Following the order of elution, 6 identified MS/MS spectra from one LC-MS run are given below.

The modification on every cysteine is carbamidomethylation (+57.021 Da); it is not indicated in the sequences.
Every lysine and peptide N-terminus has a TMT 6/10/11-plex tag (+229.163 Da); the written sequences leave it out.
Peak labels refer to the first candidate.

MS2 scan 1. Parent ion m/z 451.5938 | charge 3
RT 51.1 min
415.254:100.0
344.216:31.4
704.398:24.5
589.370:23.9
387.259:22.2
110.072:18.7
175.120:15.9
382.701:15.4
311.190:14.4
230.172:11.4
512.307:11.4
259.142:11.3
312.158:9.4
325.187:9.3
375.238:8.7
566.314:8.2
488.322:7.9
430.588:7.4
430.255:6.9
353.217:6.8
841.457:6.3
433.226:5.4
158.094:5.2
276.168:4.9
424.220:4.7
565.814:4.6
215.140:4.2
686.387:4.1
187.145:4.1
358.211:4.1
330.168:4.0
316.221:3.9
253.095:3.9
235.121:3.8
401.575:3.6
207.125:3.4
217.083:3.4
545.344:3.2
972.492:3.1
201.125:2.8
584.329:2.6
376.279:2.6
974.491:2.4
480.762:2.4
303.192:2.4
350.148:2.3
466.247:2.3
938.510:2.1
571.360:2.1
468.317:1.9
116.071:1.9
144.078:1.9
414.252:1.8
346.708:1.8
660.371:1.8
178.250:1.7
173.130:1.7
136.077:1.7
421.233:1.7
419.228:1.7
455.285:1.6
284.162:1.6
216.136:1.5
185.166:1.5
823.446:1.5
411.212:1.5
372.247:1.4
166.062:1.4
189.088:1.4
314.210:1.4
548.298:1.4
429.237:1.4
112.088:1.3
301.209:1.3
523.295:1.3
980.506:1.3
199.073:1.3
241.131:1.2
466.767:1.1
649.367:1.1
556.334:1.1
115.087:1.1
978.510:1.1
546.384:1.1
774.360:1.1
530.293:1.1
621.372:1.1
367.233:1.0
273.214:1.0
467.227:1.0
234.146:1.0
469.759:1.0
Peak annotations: {"110.072": "imm. H", "112.088": "imm. R-NH3", "158.094": "y1-NH3", "173.130": "internal VT-CO", "175.120": "y1", "187.145": "internal TL-CO", "189.088": "internal DT-CO", "199.073": "internal DT-H2O", "201.125": "internal VT", "207.125": "internal PH-CO", "215.140": "internal TL", "217.083": "internal DT", "230.172": "intact tag", "235.121": "internal PH", "253.095": "internal HD", "259.142": "y2-NH3", "276.168": "y2", "312.158": "internal DTL-H2O", "314.210": "internal TLV", "316.221": "a1", "325.187": "b4^2", "330.168": "internal DTL", "344.216": "b1", "350.148": "internal PHD", "358.211": "y3-NH3", "375.238": "y3", "382.701": "b5^2", "387.259": "a2", "415.254": "b2", "421.233": "y7^2", "424.220": "b6-H2O^2", "429.237": "internal DTLV", "433.226": "b6^2", "467.227": "internal HDTL", "469.759": "y8^2", "480.762": "b7-H2O^2", "488.322": "y4", "512.307": "b3", "530.293": "b8-H2O^2", "571.360": "y5-H2O", "589.370": "y5", "621.372": "a4", "649.367": "b4", "686.387": "y6-H2O", "704.398": "y6", "823.446": "y7-H2O", "841.457": "y7", "938.510": "y8"}
Rank 1: NAPHDTLVTR (90%)
Precursor mass error: +13.6 ppm
Bond coverage: 9 of 9
Order taken from the database: none

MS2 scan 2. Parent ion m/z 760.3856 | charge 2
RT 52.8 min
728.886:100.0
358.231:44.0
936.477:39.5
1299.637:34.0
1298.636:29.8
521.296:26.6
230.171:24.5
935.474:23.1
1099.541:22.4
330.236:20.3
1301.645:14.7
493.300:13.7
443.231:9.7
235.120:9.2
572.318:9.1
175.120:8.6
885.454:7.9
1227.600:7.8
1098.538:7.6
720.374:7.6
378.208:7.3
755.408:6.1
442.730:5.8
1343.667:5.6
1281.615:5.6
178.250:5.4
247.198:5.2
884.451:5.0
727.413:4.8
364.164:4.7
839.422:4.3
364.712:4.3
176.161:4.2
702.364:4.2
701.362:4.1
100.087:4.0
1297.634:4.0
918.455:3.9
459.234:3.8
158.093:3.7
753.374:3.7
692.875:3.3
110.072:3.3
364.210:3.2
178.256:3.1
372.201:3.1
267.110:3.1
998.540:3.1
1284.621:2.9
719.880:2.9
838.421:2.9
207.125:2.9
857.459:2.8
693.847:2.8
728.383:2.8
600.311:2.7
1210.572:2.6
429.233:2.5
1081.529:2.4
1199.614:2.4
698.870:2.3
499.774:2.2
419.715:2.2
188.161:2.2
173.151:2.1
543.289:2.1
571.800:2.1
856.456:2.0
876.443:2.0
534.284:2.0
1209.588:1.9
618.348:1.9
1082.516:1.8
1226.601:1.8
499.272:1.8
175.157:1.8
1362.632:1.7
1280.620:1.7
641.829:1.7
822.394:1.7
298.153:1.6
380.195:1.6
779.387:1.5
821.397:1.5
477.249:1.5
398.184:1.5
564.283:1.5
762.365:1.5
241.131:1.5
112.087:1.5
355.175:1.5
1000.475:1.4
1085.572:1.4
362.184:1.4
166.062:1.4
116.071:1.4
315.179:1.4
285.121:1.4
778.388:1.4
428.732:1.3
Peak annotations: {"110.072": "imm. H", "112.087": "imm. R-NH3", "158.093": "y1-NH3", "175.120": "y1", "230.171": "intact tag", "315.179": "y3-CH4SO", "330.236": "a1", "358.231": "b1", "362.184": "internal HEL-H2O", "364.164": "internal PHE", "372.201": "y4-CH4SO", "380.195": "internal HEL", "398.184": "internal YPH", "442.730": "b5^2", "459.234": "y5-CH4SO", "477.249": "internal PHEL", "493.300": "a2", "499.272": "b6^2", "521.296": "b2", "564.283": "internal PHELS", "572.318": "y6-CH4SO", "618.348": "b3", "701.362": "y7-CH4SO", "727.413": "a4", "728.383": "p-CH4SO^2", "755.408": "b4", "838.421": "y8-CH4SO", "856.456": "a5", "884.451": "b5", "935.474": "y9-CH4SO", "1098.538": "y10-CH4SO"}
Rank 1: QYPHELSGGM(ox)R (99%)
Precursor mass error: +7.5 ppm
Bond coverage: 7 of 10
Order taken from the database: S7-M10

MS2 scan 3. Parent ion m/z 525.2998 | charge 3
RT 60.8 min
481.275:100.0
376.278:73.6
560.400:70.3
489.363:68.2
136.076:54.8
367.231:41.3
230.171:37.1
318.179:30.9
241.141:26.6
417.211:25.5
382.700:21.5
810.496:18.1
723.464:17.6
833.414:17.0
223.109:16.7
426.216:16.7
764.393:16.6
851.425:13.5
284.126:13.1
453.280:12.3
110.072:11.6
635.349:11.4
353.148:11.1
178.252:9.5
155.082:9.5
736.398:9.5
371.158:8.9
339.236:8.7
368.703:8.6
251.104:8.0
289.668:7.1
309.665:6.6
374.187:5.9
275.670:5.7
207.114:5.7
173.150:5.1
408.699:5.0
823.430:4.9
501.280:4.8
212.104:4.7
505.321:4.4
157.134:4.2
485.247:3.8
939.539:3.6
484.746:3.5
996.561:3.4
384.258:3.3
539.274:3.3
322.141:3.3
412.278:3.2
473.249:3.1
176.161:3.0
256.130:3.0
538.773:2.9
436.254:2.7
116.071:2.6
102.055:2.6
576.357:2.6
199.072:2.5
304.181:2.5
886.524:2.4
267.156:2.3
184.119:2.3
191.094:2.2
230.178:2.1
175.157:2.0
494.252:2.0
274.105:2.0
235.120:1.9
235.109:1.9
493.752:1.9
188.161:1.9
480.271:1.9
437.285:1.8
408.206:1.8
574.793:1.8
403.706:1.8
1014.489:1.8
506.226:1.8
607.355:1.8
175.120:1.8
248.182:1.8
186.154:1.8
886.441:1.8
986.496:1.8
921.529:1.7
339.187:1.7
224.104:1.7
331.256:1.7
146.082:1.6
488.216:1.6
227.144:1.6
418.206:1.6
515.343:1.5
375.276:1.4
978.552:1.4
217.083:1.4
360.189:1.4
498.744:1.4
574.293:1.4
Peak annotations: {"102.055": "imm. E", "110.072": "imm. H", "136.076": "imm. Y", "155.082": "internal PG", "184.119": "b1^2", "199.072": "internal ES-H2O", "207.114": "internal YA-CO", "212.104": "internal NP", "217.083": "internal ES", "223.109": "internal SY-CO", "230.171": "intact tag", "235.109": "internal YA", "241.141": "b2^2", "251.104": "internal SY", "274.105": "internal GES", "284.126": "internal PGE", "289.668": "b3^2", "309.665": "b4-NH3^2", "318.179": "b4^2", "322.141": "internal SYA", "339.236": "a1", "367.231": "b1", "371.158": "internal PGES", "374.187": "b5-NH3^2", "376.278": "y1", "382.700": "b5^2", "417.211": "b6-H2O^2", "426.216": "b6^2", "453.280": "a2", "481.275": "b2", "489.363": "y2", "498.744": "b7-H2O^2", "560.400": "y3", "607.355": "a4", "635.349": "b4", "723.464": "y4", "736.398": "a5", "764.393": "b5", "810.496": "y5", "823.430": "a6", "833.414": "b6-H2O", "851.425": "b6", "921.529": "y6-H2O", "939.539": "y6", "978.552": "y7-H2O", "986.496": "a7", "996.561": "y7", "1014.489": "b7"}
Rank 1: HNPGESYALK (99%)
Precursor mass error: +7.0 ppm
Bond coverage: 9 of 9
Order taken from the database: none

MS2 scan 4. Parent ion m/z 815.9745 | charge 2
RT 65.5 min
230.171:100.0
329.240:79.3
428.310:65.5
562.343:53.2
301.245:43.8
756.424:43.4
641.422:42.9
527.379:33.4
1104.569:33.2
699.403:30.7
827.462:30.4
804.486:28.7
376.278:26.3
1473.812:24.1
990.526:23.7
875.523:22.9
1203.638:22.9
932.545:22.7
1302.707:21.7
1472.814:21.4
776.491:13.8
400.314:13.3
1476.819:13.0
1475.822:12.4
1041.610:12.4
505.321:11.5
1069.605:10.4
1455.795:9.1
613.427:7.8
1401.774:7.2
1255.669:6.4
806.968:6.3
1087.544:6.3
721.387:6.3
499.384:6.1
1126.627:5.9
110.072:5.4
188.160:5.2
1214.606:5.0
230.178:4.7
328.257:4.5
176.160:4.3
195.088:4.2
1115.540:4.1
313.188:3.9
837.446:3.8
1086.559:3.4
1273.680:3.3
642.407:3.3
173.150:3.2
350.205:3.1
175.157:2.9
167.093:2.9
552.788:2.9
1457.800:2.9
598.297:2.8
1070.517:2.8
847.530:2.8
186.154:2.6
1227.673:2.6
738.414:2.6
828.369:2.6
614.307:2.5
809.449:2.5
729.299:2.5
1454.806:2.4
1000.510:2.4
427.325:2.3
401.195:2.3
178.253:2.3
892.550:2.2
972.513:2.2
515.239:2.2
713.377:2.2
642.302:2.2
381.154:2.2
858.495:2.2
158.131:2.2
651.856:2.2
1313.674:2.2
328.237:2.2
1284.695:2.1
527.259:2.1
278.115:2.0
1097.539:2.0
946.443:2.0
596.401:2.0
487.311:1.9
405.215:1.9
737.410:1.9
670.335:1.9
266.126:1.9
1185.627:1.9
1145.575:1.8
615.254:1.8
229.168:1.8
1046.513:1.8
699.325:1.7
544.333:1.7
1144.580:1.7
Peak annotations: {"110.072": "imm. H", "167.093": "internal GH-CO", "195.088": "internal GH", "230.171": "intact tag", "266.126": "internal AGH", "278.115": "internal NY", "301.245": "a1", "313.188": "internal VVN", "329.240": "b1", "376.278": "y1", "381.154": "internal GHGE", "400.314": "a2", "428.310": "b2", "487.311": "y2-H2O", "499.384": "a3", "505.321": "y2", "527.379": "b3", "544.333": "y3-H2O", "552.788": "y8^2", "562.343": "y3", "613.427": "a4", "641.422": "b4", "651.856": "y10^2", "699.403": "y4", "738.414": "y5-H2O", "756.424": "y5", "776.491": "a5", "804.486": "b5", "806.968": "p-H2O^2", "809.449": "y6-H2O", "827.462": "y6", "847.530": "a6", "858.495": "b6-NH3", "875.523": "b6", "932.545": "b7", "972.513": "y7-H2O", "990.526": "y7", "1041.610": "a8", "1069.605": "b8", "1086.559": "y8-H2O", "1087.544": "y8-NH3", "1104.569": "y8", "1126.627": "b9", "1185.627": "y9-H2O", "1203.638": "y9", "1227.673": "a10", "1255.669": "b10", "1284.695": "y10-H2O", "1302.707": "y10"}
Rank 1: VVVNYAGHGEK (99%)
Precursor mass error: +6.1 ppm
Bond coverage: 10 of 10
Order taken from the database: none

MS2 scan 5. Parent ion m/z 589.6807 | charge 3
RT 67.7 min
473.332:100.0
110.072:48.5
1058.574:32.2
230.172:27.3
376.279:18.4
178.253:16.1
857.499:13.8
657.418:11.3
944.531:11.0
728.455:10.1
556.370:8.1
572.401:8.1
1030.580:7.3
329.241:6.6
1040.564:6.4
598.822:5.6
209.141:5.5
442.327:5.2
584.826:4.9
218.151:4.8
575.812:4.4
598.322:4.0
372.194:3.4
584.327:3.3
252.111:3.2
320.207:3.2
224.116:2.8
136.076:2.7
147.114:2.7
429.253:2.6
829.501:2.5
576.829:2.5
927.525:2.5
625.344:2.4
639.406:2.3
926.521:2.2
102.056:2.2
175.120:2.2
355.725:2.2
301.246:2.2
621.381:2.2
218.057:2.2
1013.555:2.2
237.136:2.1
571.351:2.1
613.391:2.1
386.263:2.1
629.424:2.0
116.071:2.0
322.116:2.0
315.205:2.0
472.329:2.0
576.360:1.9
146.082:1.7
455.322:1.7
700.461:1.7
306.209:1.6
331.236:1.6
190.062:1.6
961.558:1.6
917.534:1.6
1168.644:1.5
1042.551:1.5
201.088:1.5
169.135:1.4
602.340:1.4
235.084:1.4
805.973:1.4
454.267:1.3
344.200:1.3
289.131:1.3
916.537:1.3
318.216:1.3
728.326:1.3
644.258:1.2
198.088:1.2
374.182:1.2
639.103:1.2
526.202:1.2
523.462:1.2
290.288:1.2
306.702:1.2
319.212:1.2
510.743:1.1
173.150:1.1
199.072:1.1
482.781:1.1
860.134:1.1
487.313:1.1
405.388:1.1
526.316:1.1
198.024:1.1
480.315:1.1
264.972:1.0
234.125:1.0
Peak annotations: {"102.056": "imm. E", "110.072": "imm. H", "201.088": "internal AE", "209.141": "internal HV-CO", "224.116": "internal NH-CO", "230.172": "intact tag", "237.136": "internal HV", "252.111": "internal NH", "301.246": "a1", "329.241": "b1", "376.279": "y1", "442.327": "b2", "455.322": "y2-H2O", "473.332": "y2", "556.370": "b3", "572.401": "y3", "598.322": "b9^2", "598.822": "b9^2 iso1", "629.424": "a4", "639.406": "b4-H2O", "657.418": "b4", "700.461": "a5", "728.455": "b5", "829.501": "a6", "857.499": "b6", "916.537": "a7", "926.521": "b7-H2O", "927.525": "b7-H2O iso1", "944.531": "b7", "1030.580": "a8", "1040.564": "b8-H2O", "1058.574": "b8"}
Rank 1: VLNTAESNHVPK (99%)
Precursor mass error: +6.2 ppm
Bond coverage: 11 of 11
Order taken from the database: none

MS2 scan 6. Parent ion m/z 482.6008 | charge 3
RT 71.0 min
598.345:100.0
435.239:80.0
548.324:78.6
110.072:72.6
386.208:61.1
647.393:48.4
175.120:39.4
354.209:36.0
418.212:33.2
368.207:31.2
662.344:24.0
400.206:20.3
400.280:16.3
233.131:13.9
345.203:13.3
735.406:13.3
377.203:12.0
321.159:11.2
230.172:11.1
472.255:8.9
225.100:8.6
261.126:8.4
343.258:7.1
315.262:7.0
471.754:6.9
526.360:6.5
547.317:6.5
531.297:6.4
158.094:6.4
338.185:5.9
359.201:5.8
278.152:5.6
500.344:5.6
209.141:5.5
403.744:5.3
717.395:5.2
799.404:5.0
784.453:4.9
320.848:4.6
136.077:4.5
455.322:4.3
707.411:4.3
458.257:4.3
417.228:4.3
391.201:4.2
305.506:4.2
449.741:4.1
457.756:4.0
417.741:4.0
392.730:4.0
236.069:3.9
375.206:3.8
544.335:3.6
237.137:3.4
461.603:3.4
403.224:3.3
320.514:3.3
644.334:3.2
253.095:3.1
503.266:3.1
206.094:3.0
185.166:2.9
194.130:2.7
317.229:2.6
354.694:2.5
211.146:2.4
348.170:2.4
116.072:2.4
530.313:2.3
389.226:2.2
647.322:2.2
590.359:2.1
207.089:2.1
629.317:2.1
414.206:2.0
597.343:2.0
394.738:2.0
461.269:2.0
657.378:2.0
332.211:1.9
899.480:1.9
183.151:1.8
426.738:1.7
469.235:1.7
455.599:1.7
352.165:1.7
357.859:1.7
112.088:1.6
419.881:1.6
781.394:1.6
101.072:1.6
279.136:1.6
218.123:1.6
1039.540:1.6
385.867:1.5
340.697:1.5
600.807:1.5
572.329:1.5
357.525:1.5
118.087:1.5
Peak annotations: {"110.072": "imm. H", "112.088": "imm. R-NH3", "136.077": "imm. Y", "158.094": "y1-NH3", "175.120": "y1", "183.151": "internal IP-CO", "209.141": "internal HV-CO", "211.146": "internal IP", "218.123": "y3^2", "225.100": "internal DH-CO", "230.172": "intact tag", "233.131": "internal PY-CO", "237.137": "internal HV", "253.095": "internal DH", "261.126": "internal PY", "315.262": "a1", "321.159": "y2-NH3", "338.185": "y2", "343.258": "b1", "352.165": "internal DHV", "391.201": "b5-H2O^2", "392.730": "y6^2", "400.206": "b5^2", "400.280": "b2", "417.228": "y3-H2O", "418.212": "y3-NH3", "435.239": "y3", "449.741": "b6^2", "461.269": "p-CH4SO^3", "461.603": "p-CH4SO^3 iso1", "530.313": "y4-H2O", "531.297": "y4-NH3", "547.317": "b3", "548.324": "y4", "598.345": "b4-CH4SO", "644.334": "b4-H2O", "647.393": "y5", "662.344": "b4", "735.406": "b5-CH4SO", "781.394": "b5-H2O", "784.453": "y6", "799.404": "b5", "899.480": "y7", "1039.540": "y9-CH4SO"}
Rank 1: LGM(ox)DHVIPYR (99%)
Precursor mass error: +7.3 ppm
Bond coverage: 9 of 9
Order taken from the database: none

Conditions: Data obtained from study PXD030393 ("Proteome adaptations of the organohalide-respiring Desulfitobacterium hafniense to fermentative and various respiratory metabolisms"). Sample origin: Desulfitobacterium hafniense DCB-2. Conditions of this sample: strain: DCB-2; material: cells; extract: OFF-Gel peptide fraction; fraction: 09. The proteins had been digested by trypsin. Data were collected with HCD fragmentation on Orbitrap Fusion Lumos.